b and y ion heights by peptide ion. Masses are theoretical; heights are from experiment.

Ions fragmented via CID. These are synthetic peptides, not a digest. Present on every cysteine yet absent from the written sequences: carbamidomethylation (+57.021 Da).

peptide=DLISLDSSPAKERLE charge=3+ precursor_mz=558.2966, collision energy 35
229.118[21] (b2);261.145[2] (y2);342.202[12] (b3)
421.740[2] (y7++);429.234[4] (b4);465.256[5] (y8++)
508.772[8] (y9++);542.318[3] (b5);546.288[7] (y4)
566.286[14] (y10++);622.828[13] (y11++);628.822[1] (b12++)
657.345[3] (b6);666.344[100] (y12++);706.873[12] (b13++)
722.886[81] (y13++);744.377[2] (b7);763.415[17] (b14++)

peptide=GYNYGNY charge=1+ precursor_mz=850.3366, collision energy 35
296.124[4] (y2);335.135[26] (b3);353.146[3] (y3)
498.198[60] (b4);516.209[62] (y4);555.220[40] (b5)
630.252[69] (y5);669.263[100] (b6)

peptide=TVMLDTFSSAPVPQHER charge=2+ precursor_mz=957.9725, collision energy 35
304.162[2] (y2);332.164[2] (b3);441.220[5] (y3)
560.275[3] (b5);569.279[1] (y4);661.323[2] (b6)
666.332[100] (y5);678.339[4] (y12++);735.852[2] (y13++)
765.400[4] (y6);792.394[7] (y14++);808.391[4] (b7)
857.914[16] (y15++);862.453[98] (y7);895.423[3] (b8)
933.490[27] (y8);982.455[1] (b9);1020.522[25] (y9)
1053.492[6] (b10);1107.554[37] (y10);1249.613[5] (b12)
1254.623[17] (y11);1355.670[17] (y12);1470.697[11] (y13)
1474.725[1] (b14);1583.781[3] (y14);1611.784[4] (b15)
1714.822[2] (y15);1740.826[5] (b16)

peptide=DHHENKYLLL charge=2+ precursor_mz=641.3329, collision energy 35
245.186[5] (y2);253.093[12] (b2);325.218[2] (y5++)
381.170[1] (b6++);382.239[11] (y6++);390.152[4] (b3)
462.702[2] (b7++);515.290[13] (y8++);519.195[27] (b4)
521.333[1] (y4);575.786[100] (b9++);583.819[54] (y9++)
633.238[21] (b5);761.333[4] (b6);763.471[3] (y6)
892.514[5] (y7);924.396[2] (b7);1029.573[16] (y8)
1037.480[11] (b8)